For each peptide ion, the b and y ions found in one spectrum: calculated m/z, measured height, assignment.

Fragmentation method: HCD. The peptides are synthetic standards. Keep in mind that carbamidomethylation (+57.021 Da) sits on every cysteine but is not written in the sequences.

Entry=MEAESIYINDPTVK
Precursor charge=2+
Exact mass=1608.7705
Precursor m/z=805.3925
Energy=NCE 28
ProductMz abundance annotation
147.113   400       y1
246.181   200       y2
261.090   4899      b2
332.127   3501      b3
347.229   100       y3
444.282   5000      y4
461.170   1600      b4
548.202   900       b5
559.309   800       y5
661.286   600       b6
673.352   2900      y6
786.436   3300      y7
824.349   300       b7
937.434   100       b8
949.499   9999      y8
1062.583  2400      y9
1149.615  3798      y10
1166.503  100       b10
1278.658  1300      y11
1349.695  1899      y12
1478.737  200       y13

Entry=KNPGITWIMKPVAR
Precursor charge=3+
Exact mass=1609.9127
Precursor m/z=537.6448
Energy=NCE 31
ProductMz abundance annotation
175.119   600       y1
221.642   300       y4++
243.145   1000      b2
246.156   100       y2
285.690   200       y5++
351.210   600       y6++
407.752   300       y7++
442.277   4199      y4
500.792   400       y8++
510.303   300       b5
551.315   1100      y9++
570.372   1500      y5
607.858   300       y10++
611.351   500       b6
636.368   1000      y11++
684.895   9999      y12++
701.413   3300      y6
741.916   1600      y13++
797.430   700       b7
814.497   1700      y7
910.515   400       b8
1000.576  1000      y8
1041.555  300       b9
1101.624  1100      y9
1271.729  200       y11

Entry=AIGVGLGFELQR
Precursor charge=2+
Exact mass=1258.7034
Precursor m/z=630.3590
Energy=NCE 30
ProductMz abundance annotation
175.119   700       y1
185.128   2500      b2
242.150   3601      b3
303.178   400       y2
341.218   600       b4
398.240   700       b5
416.262   600       y3
431.743   200       y7++
509.788   100       y9++
511.324   100       b6
545.304   700       y4
594.840   300       y11++
692.373   1400      y5
749.394   7001      y6
862.478   1700      y7
919.500   9999      y8
1018.568  800       y9
1075.589  5600      y10

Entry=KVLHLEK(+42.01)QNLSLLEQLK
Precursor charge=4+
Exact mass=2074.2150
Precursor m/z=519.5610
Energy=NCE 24
ProductMz abundance annotation
147.113   100       y1
260.197   200       y2
315.695   700       y5++
340.206   200       b8+++
372.237   900       y6++
378.221   1999      b9+++
388.255   400       y3
415.753   300       y7++
415.915   3100      b10+++
444.926   2099      b11+++
445.777   200       b7++
472.295   100       y8++
478.314   200       b4
509.806   1000      b8++
517.298   2600      y4
566.827   9999      b9++
591.398   100       b5
623.369   2700      b10++
630.382   5200      y5
643.710   100       b16+++
666.885   2199      b11++
723.427   800       b12++
743.466   4399      y6
779.969   100       b13++
830.498   5800      y7
890.546   100       b7
943.582   200       y8
1018.604  100       b8

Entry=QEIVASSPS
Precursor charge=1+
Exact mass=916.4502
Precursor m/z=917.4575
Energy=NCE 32
ProductMz abundance annotation
203.103   5200      y2
258.108   8197      b2
290.135   800       y3
371.193   9999      b3
470.261   3300      b4
541.298   1500      b5
547.272   600       y6

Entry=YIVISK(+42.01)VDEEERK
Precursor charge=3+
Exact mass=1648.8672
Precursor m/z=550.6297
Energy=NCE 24
ProductMz abundance annotation
277.155   1200      b2
376.223   200       b3
537.775   100       y8++
581.291   1300      y9++
637.833   2199      y10++
687.367   9999      y11++
690.342   100       y5
743.909   700       y12++
805.369   200       y6
904.437   100       y7
1161.575  200       y9

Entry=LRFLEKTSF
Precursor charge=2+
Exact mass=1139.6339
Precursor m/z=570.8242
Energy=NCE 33
ProductMz abundance annotation
166.086   5200      y1
253.118   6298      y2
270.192   1100      b2
354.166   700       y3
394.245   400       b6++
417.261   600       b3
444.769   5297      b7++
482.261   900       y4
488.285   3601      b8++
530.345   2600      b4
611.304   300       y5
659.388   8300      b5
787.482   9999      b6
888.530   1700      b7
975.562   400       b8

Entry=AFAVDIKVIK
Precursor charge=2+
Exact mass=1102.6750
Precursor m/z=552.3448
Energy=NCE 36
ProductMz abundance annotation
147.113   1800      y1
219.113   9999      b2
260.197   1100      y2
290.150   4199      b3
300.726   100       y5++
358.239   200       y6++
359.265   1300      y3
407.773   800       y7++
443.292   1000      y8++
487.360   1800      y4
504.245   200       b5
516.826   600       y9++
600.444   2400      y5
617.329   400       b6
715.471   4899      y6
814.540   3798      y7
844.493   600       b8
885.577   5497      y8
1032.645  200       y9

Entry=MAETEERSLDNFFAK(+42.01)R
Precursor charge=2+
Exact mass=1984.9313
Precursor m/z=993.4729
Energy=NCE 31
ProductMz abundance annotation
175.119   3300      y1
203.085   1100      b2
332.127   500       b3
345.224   300       y2
416.262   400       y3
563.330   400       y4
638.777   400       b11++
648.346   3501      y10++
710.398   500       y5
712.868   5400      y11++
824.441   9999      y6
827.913   3300      y13++
847.361   700       b7
927.953   400       y15++
939.468   1100      y7
1139.584  2900      y9
1162.505  9398      b10
1276.547  600       b11
1570.684  1000      b13
1641.721  600       b14
1811.827  600       b15

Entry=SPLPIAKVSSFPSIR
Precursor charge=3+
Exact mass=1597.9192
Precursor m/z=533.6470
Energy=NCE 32
ProductMz abundance annotation
175.119   500       y1
185.092   4199      b2
236.648   1000      y4++
298.176   1600      b3
310.182   100       y5++
375.235   400       y3
472.288   4099      y4
508.313   100       b5
510.795   800       y9++
546.314   1600      y10++
579.350   200       b6
602.856   700       y11++
619.356   900       y5
651.382   9999      y12++
706.388   1500      y6
707.924   1600      y13++
793.420   5097      y7
892.489   3899      y8
1020.584  1100      y9
1091.621  1700      y10
1204.705  200       y11

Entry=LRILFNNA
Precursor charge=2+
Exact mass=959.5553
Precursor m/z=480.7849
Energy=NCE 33
ProductMz abundance annotation
204.098   1200      y2
270.192   1999      b2
318.141   300       y3
322.218   200       b5++
379.240   300       b6++
383.277   1999      b3
496.361   9999      b4
643.429   6000      b5
757.472   6899      b6
871.515   800       b7

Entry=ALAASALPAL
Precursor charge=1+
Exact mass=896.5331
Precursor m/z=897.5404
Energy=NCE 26
ProductMz abundance annotation
256.166   500       b3
300.192   2900      y3
327.203   800       b4
413.276   1800      y4
414.235   1899      b5
484.313   100       y5
485.272   9999      b6
571.345   100       y6
598.356   6201      b7
695.409   400       b8
766.446   500       b9

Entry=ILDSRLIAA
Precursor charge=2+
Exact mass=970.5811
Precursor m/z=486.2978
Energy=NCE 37
ProductMz abundance annotation
161.092   1200      y2
227.175   900       b2
293.171   200       b5++
543.361   200       y5
585.336   2300      b5
630.393   6201      y6
698.420   1899      b6
745.420   9999      y7
811.504   700       b7
858.504   4499      y8
882.541   200       b8